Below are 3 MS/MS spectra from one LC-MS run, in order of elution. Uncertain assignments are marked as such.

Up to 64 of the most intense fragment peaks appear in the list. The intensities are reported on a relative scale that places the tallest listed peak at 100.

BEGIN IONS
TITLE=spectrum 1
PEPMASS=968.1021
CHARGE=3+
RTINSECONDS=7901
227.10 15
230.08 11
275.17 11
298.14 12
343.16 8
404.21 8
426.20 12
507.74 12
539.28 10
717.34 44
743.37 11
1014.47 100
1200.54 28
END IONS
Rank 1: DNLTLWTSDQAADAEAGEPEAPSEEK[Methyl]N (confidence 0.35); or anything else (confidence 0.65)
Marked peaks:
227.10 → internal EP
230.08 → b2
275.17 → y2
298.14 → internal PEA
343.16 → b3
404.21 → y3
426.20 → b4-H2O
507.74 → y9++
539.28 → b5-H2O
717.34 → y6
743.37 → b6
1014.47 → y9
1200.54 → y11

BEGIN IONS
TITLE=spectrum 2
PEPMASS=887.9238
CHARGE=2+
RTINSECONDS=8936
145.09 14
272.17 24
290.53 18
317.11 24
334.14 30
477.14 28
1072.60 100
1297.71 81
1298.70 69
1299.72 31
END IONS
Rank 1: SDNC[Carbamidomethyl]PQPGVGMVFLPR as its M+1 isotope (confidence 0.90)
Marked peaks:
272.17 → y2
317.11 → b3
477.14 → b4
1072.60 → y10
1297.71 → y12

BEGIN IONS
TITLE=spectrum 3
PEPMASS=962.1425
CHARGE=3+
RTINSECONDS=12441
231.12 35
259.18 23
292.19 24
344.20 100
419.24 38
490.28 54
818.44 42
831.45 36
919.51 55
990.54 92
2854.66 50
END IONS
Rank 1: VMLMPEEDPKTDYIMVATGTGIAPFR as its M+2 isotope (confidence 0.90)
Marked peaks:
231.12 → b2
344.20 → b3
419.24 → y3
490.28 → y4
919.51 → y9
990.54 → y10

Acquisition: Log-phase biomass pooled from duplicate cultures; SDS/HEPES lysis, DTT/iodoacetamide, magnetic bead (SP3-like) cleanup, overnight trypsin digestion; reverse-phase LC-MS/MS on a Q Exactive, technical triplicate injections, spectral counting. Conditions of this sample: organism: Thalassiosira pseudonana; strain: CCMP1335; material: whole cells; treatment: zinc added (no cobalt); time: log phase; medium: EDTA-buffered trace metal seawater medium. The proteins underwent trypsin digestion. The instrument was Q Exactive.